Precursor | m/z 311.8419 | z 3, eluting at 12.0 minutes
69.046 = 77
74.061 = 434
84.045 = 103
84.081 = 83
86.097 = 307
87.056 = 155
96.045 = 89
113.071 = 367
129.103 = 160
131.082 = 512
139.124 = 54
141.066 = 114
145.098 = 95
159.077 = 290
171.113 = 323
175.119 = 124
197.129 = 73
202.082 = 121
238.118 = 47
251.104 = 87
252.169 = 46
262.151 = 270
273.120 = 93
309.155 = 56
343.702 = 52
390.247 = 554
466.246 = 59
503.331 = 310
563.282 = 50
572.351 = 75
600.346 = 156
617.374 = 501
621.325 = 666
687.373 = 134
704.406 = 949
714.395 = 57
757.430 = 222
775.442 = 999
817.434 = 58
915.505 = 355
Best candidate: GTASNIKSR
Reliability: 99%
Mods: none | Chemical formula: C37H68N14O14 | Calculated monoisotopic mass: 932.5039 Da | Mass error: -0.1 ppm | Backbone bonds with an ion: 7 of 8 | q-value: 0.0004 | Protein match: Eukaryotic peptide chain release factor subunit 1 (ETF1, P62495) | Location: 57-65 | Protein's organism: Homo sapiens | Precursor neutral mass: 932.504 Da | Order taken from the database: G1-T2
Explained peaks: 74.061 (Imm-T), 84.081 (Imm-K-NH3), 86.097 (Imm-L/I), 87.056 (Imm-N), 131.082 (a_2), 141.066 (b_2-H2O), 159.077 (b_2), 175.119 (y_1), 202.082 (int(SN)), 252.169 (y_4++), 262.151 (y_2), 273.120 (int(ASN)), 343.702 (y_6-H2O++), 390.247 (y_3), 503.331 (y_4), 600.346 (y_5-NH3), 617.374 (y_5), 687.373 (y_6-NH3), 704.406 (y_6), 757.430 (y_7-H2O), 775.442 (y_7)

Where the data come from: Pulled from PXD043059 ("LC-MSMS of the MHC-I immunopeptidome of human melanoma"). Derived from Homo sapiens. Conditions of this sample: extract: MHC class I immunoprecipitated peptides. The peptides were not produced by a protease digestion step. Data were collected on orbitrap.